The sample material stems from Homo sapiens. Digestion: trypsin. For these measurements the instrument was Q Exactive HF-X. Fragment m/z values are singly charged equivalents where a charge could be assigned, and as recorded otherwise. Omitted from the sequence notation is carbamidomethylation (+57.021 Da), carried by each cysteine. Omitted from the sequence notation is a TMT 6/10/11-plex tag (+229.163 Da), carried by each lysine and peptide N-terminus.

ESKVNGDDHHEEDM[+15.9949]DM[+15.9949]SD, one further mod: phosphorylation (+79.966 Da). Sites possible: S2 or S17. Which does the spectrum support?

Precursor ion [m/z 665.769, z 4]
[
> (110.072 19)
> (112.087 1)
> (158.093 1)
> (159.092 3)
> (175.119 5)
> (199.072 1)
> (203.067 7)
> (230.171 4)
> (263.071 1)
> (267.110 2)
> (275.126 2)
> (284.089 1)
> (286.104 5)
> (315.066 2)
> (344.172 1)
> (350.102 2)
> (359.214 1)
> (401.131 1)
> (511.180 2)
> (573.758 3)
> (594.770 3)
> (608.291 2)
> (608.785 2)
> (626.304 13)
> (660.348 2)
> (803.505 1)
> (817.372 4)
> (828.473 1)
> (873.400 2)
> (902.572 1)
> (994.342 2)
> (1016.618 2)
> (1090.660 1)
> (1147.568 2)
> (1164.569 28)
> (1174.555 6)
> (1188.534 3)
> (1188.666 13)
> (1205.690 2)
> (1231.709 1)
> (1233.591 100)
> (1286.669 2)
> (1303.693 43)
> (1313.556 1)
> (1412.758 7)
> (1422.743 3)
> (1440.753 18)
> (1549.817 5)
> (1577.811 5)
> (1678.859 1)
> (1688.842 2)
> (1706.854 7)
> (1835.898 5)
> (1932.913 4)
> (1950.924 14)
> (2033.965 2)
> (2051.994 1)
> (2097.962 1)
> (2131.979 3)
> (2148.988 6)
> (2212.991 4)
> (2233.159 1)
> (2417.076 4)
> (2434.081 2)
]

Judged by b_8 at 1303.693, b_9 at 1440.753 and b_13 at 1950.924, the fit is to S17 and not to S2. The site of modification is S17; the peptide is ESKVNGDDHHEEDM[+15.9949]DM[+15.9949]S[+79.9663]D.

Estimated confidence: 0.99
Peak labels:
359.214 → b_1
803.505 → b_3
902.572 → b_4
1016.618 → b_5
1188.666 → b_7
1303.693 → b_8
1440.753 → b_9
1577.811 → b_10
1706.854 → b_11
1835.898 → b_12
1950.924 → b_13
2097.962 → b_14
2212.991 → b_15
203.067 → y_2-H3PO4
350.102 → y_3-H3PO4
1286.669 → b_8-NH3
1422.743 → b_9-H2O
1688.842 → b_11-H2O
1932.913 → b_13-H2O
2033.965 → b_14-CH4SO
2148.988 → b_15-CH4SO
1412.758 → a_9
1549.817 → a_10
1678.859 → a_11
511.180 → internal HEED
110.072 → imm H
230.171 → tag ion